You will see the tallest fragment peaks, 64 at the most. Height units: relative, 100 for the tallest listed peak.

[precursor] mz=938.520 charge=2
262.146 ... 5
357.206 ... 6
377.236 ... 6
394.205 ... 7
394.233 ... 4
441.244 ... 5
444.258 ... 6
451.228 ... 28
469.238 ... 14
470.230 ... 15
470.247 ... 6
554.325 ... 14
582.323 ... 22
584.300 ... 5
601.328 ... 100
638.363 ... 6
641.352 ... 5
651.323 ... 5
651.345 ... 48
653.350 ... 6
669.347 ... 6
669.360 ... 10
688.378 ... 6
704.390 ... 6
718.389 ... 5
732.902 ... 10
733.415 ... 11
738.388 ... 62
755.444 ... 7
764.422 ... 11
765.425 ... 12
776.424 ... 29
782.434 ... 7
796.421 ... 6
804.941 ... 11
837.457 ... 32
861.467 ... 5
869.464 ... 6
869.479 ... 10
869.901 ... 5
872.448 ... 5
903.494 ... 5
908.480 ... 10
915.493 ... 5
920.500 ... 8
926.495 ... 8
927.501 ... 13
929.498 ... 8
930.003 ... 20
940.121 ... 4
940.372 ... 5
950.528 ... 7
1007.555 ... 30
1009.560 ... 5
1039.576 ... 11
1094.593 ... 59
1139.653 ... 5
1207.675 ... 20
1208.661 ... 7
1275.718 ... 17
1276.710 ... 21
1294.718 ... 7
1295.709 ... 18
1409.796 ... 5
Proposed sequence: [+26.0157]-AGLGSGLSLSGLVHPELSR, medium, 80%
Annotated peaks: 262.146 (y2) | 394.205 (b5-H2O) | 441.244 (a6) | 451.228 (b6-H2O) | 469.238 (b6) | 554.325 (a7) | 582.323 (b7) | 584.300 (y5-NH3) | 601.328 (y5) | 638.363 (b14^2+) | 651.345 (b8-H2O) | 669.360 (b8) | 704.390 (y13^2+) | 732.902 (y14^2+) | 738.388 (y6) | 764.422 (b9-H2O) | 776.424 (y15^2+) | 782.434 (b9) | 796.421 (y16-NH3^2+) | 804.941 (y16^2+) | 837.457 (y7) | 861.467 (y17^2+) | 869.479 (b10) | 908.480 (b11-H2O) | 926.495 (b11) | 929.498 (precursor-H2O^2+) | 930.003 (precursor-NH3^2+) | 950.528 (y8) | 1007.555 (y9) | 1039.576 (b12) | 1094.593 (y10) | 1207.675 (y11) | 1275.718 (b14) | 1276.710 (y12-H2O) | 1294.718 (y12)

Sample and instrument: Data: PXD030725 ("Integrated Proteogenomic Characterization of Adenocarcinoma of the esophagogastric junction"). Organism(s): Homo sapiens. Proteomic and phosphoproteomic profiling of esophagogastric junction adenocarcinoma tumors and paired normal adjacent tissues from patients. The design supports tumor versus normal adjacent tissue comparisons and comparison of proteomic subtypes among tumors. Experimental condition: material: esophagogastric junction tissue. Enzyme: trypsin. The mass spectrometer was autoflex.